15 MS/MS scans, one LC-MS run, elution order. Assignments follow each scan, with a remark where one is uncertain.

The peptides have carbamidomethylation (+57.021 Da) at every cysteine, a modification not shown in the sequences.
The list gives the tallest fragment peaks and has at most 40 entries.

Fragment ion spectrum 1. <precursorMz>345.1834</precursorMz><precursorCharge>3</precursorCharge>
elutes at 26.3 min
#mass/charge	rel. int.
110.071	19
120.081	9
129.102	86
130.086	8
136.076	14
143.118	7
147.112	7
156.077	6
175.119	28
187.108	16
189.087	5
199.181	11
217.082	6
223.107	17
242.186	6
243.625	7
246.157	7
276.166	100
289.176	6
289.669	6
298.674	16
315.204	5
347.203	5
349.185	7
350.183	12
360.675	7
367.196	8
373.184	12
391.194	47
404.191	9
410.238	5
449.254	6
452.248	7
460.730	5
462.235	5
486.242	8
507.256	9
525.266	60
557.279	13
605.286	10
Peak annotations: 175.119 y1 | 110.071 imm H | 136.076 imm Y | 557.279 y5 | 199.181 a2 | 404.191 y7^2 | 486.242 y4 | 243.625 y4^2 | 349.185 y3 | 360.675 y6^2 | 460.730 y8^2
Peptide: LLSYAHSSR (prob. 98%)
Mods: none | Share of listed intensity explained: 20% | Observed mass: 1032.528 Da

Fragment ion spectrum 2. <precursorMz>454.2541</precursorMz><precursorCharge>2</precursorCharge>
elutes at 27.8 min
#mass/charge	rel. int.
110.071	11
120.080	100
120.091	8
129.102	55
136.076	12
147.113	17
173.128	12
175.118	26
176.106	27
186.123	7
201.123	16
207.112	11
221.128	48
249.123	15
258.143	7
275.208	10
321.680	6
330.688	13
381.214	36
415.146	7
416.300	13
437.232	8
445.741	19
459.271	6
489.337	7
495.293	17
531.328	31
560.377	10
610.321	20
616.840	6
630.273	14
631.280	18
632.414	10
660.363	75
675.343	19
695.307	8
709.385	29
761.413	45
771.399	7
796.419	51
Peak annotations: no ion series assigned
Peptide: none found
Observed mass: 906.494 Da

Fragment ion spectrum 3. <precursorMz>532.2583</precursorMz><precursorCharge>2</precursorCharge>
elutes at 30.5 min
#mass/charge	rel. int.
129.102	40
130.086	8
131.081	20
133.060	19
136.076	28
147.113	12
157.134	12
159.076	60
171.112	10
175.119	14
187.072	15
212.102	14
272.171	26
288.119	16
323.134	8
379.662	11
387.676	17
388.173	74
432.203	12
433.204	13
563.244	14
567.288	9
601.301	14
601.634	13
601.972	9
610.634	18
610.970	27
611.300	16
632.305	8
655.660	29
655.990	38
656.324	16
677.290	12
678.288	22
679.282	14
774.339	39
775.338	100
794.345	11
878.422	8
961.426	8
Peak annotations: no ion series assigned
Peptide: unknown
Observed mass: 1062.502 Da

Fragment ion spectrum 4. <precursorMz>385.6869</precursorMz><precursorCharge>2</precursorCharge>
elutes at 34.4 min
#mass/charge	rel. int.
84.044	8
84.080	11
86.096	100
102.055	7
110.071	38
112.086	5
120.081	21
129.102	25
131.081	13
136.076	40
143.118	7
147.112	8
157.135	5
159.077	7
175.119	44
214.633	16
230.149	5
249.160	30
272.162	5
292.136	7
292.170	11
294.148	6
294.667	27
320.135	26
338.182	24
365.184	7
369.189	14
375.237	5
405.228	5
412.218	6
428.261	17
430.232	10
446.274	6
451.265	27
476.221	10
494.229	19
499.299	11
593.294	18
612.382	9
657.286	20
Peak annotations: no ion series assigned
Peptide: no reliable match
Observed mass: 769.359 Da

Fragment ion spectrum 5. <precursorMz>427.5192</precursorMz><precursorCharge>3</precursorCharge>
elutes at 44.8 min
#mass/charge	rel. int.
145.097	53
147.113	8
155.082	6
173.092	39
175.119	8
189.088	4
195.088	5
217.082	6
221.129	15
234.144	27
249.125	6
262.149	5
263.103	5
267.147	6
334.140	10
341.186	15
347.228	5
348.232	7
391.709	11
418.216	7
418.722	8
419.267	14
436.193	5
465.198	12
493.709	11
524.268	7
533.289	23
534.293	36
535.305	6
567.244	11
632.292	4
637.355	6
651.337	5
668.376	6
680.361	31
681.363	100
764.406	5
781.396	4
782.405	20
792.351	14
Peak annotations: 465.198 y7^2 | 493.709 y8^2 | 567.244 y9^2 | 175.119 y1 | 267.147 a2
Peptide: FFGHCNDLDR (prob. 90%)
Mods: only the fixed ones | Share of listed intensity explained: 8% | Observed mass: 1279.536 Da

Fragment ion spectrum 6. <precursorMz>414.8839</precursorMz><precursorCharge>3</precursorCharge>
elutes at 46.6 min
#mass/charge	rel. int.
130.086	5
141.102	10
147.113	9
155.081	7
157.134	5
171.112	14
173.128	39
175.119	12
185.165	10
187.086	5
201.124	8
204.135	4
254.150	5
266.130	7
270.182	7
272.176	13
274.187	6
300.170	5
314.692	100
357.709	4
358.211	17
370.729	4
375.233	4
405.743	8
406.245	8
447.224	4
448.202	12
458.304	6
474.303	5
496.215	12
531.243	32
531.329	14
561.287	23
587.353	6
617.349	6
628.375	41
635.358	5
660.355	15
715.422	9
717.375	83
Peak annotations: no ion series assigned
Peptide: unassigned
Observed mass: 1241.630 Da

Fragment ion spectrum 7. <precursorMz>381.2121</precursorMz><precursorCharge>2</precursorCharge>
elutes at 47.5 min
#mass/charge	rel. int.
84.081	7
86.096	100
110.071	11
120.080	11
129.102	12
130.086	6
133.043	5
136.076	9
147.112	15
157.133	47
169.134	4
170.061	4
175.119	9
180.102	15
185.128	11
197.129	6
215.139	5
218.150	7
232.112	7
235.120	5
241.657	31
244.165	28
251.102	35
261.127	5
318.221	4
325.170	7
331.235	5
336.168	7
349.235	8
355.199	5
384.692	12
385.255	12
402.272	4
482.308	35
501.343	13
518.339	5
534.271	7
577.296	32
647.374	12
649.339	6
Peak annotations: no ion series assigned
Peptide: no peptide assigned
Observed mass: 760.410 Da

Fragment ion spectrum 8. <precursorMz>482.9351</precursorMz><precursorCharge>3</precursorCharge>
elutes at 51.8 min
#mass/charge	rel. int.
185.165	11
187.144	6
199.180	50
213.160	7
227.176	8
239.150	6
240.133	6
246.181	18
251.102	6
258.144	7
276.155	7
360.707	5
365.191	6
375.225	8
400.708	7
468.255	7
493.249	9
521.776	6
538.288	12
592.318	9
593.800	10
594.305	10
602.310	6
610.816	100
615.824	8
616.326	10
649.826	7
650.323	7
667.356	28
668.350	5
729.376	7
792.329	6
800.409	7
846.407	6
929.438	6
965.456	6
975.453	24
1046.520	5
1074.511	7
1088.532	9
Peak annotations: no ion series assigned
Peptide: no peptide assigned
Observed mass: 1445.783 Da

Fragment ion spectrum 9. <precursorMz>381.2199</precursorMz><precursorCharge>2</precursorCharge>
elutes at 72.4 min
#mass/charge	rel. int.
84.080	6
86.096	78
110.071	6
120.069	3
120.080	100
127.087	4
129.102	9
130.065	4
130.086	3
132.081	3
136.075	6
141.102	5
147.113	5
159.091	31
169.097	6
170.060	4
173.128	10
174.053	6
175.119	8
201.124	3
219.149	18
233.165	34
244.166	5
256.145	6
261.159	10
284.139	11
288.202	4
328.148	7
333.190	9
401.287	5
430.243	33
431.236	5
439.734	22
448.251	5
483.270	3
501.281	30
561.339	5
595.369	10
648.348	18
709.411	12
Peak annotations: 120.080 imm F | 86.096 imm L/I | 233.165 a2 | 430.243 y4 | 501.281 y5 | 648.348 y6 | 261.159 b2 | 175.119 y1 | 169.097 int(AP) | 141.102 int(AP-CO) | 483.270 y5-H2O
Peptide: LFAAPSR (prob. 55%)
Observed mass: 760.425 Da

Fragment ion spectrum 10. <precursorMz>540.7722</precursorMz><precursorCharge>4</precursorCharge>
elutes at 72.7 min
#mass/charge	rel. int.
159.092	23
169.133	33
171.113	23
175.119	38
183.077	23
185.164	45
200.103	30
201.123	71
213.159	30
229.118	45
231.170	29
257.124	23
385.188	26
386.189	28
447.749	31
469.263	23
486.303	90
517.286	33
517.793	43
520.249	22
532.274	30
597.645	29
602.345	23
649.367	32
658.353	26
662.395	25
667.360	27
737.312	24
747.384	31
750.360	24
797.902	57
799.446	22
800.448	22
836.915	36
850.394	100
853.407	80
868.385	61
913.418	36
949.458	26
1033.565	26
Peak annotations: no ion series assigned
Peptide: no reliable match
Observed mass: 2159.060 Da

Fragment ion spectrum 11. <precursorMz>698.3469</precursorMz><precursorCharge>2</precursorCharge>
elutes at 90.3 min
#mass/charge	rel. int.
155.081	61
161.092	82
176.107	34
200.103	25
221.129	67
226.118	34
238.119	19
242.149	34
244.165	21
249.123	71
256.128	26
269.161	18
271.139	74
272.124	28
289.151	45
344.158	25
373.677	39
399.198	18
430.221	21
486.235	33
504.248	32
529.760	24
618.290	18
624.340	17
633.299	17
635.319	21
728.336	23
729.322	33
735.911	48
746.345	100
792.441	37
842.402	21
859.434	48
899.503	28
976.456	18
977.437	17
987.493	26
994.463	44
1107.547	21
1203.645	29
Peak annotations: no ion series assigned
Peptide: unassigned
Observed mass: 1394.679 Da

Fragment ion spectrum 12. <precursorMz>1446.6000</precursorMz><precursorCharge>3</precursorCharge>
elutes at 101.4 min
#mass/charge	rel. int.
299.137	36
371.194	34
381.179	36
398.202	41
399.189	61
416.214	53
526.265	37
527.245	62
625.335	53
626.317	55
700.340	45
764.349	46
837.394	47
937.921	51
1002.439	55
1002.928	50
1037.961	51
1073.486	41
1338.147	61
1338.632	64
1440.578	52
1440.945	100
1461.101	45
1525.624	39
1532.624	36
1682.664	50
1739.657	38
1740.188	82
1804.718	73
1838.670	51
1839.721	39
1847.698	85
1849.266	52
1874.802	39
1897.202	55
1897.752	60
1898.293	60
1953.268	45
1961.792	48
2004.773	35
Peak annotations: no ion series assigned
Peptide: no peptide assigned
Observed mass: 4336.778 Da

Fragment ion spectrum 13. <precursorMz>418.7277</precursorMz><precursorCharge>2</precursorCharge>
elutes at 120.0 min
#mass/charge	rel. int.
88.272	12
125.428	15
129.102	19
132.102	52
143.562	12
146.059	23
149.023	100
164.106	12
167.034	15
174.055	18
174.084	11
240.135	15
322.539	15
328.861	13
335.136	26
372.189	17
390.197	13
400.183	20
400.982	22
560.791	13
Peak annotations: no ion series assigned
Peptide: no reliable match
Observed mass: 835.441 Da

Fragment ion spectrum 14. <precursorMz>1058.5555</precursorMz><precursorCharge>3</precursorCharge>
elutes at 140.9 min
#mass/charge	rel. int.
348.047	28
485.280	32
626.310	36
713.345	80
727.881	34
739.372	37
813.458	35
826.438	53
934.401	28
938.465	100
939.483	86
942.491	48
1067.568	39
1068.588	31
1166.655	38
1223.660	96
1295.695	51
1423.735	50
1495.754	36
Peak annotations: 938.465 b9 | 1223.660 y11 | 713.345 y6 | 826.438 y7 | 1423.735 y13 | 1067.568 y9 | 739.372 y14-NH3^2 | 626.310 y5
Peptide: AQPSNPVMLPTM[+15.9949]IGLLAEAGVQLLSYQTSK (prob. 85%) / AQPSNPVM[+15.9949]LPTMIGLLAEAGVQLLSYQTSK (prob. 5%)
Mods: oxidation on M12 | Share of listed intensity explained: 52% | Observed mass: 3172.645 Da

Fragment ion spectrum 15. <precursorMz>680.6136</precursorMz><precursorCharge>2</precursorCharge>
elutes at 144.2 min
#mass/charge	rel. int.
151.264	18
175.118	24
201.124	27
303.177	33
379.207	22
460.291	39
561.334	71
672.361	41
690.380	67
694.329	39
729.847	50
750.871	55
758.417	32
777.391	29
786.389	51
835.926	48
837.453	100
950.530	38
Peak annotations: no ion series assigned
Peptide: no peptide assigned
Observed mass: 1359.213 Da

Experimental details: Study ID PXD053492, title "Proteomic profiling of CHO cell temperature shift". The sample was taken from Cricetulus griseus. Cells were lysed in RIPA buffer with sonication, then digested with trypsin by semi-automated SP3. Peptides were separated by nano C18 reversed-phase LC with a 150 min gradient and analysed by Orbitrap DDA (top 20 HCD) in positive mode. Sample details: strain: CHO-K1 (monoclonal antibody producing); material: cells; medium: SFM-II; treatment: 37 °C (no shift). The sample was digested using trypsin. Run on Orbitrap Eclipse, fragmented with HCD.